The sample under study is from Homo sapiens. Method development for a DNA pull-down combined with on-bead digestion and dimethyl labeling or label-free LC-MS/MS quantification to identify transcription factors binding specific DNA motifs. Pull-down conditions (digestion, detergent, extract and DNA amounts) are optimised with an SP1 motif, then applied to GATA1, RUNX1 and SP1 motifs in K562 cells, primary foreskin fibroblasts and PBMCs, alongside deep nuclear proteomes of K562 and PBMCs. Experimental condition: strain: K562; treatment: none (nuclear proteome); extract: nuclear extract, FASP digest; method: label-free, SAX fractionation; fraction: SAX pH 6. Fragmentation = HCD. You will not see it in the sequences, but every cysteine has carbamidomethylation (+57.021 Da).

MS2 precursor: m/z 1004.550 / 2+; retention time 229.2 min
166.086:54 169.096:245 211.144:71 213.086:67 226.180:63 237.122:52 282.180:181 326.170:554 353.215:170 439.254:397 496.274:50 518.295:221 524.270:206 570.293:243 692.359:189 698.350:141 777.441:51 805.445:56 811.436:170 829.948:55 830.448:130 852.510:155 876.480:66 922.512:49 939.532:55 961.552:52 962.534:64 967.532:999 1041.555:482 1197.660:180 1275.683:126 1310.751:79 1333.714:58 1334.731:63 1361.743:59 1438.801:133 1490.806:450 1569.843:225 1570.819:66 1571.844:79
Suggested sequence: DPLLMQLRPPLSEPALAF
Certainty: secure
From protein: E3 ubiquitin-protein ligase BRE1B (RNF40, O75150); Position in protein: 148-165; Species: Homo sapiens; Observed mass: 2007.085 Da
Peaks accounted for:
166.086 → y1
169.096 → int. PA
211.144 → int. PL
213.086 → b2
237.122 → y2
282.180 → int. PAL
326.170 → b3
353.215 → int. PALA
439.254 → b4
518.295 → y5
524.270 → int. PPLSE
570.293 → b5
698.350 → b6
811.436 → b7
829.948 → b15++
967.532 → b8
1041.555 → y10
1197.660 → y11
1310.751 → y12
1438.801 → y13
1490.806 → b13
1569.843 → y14
1570.819 → b14-NH3